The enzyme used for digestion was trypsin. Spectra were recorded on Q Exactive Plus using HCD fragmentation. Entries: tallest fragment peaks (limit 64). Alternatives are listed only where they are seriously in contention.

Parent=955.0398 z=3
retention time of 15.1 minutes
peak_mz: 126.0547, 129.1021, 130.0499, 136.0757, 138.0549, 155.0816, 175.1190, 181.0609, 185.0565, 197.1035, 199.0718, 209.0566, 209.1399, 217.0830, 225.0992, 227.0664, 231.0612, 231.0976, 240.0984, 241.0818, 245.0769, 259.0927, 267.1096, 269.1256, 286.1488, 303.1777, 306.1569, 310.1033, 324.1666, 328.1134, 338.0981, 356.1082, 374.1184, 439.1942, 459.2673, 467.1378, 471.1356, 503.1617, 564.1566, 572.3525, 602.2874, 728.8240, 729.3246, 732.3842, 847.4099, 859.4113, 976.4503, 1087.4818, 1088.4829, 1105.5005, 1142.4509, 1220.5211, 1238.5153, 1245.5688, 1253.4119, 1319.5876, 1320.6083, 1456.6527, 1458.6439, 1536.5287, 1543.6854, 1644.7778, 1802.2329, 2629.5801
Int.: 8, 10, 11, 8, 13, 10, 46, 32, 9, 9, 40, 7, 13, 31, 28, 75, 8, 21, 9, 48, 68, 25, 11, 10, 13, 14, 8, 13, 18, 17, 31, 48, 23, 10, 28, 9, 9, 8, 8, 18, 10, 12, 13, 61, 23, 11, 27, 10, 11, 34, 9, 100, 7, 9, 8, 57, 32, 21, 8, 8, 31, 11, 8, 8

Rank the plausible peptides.
EDEEDEEDDDVSHVDEEDC(cam)LGVQR, confident

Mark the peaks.
175.1190	y1
303.1777	y2
459.2673	y4
572.3525	y5
732.3842	y6
847.4099	y7
976.4503	y8
1105.5005	y9
1220.5211	y10
1319.5876	y11
1456.6527	y12
728.8240	y12 2+
1543.6854	y13
245.0769	b2
374.1184	b3
503.1617	b4
286.1488	y2-NH3
1087.4818	y9-H2O
227.0664	b2-H2O
356.1082	b3-H2O
217.0830	a2
197.1035	int(SH-CO)
225.0992	int(SH)
231.0612	int(DD)
231.0976	int(EE-CO)
241.0818	int(EE-H2O)
259.0927	int(EE)
306.1569	int(VSH-H2O)
324.1666	int(VSH)
439.1942	int(DVSH)
729.3246	y12 2+ isotope
1088.4829	y9-H2O isotope

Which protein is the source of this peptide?
Peroxisomal membrane protein PEX14 (PEX14, O75381), residues 324 to 347.

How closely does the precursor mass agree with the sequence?
m/z calculated: 955.0371. Resulting error: +2.9 ppm.

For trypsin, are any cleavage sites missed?
No site was missed.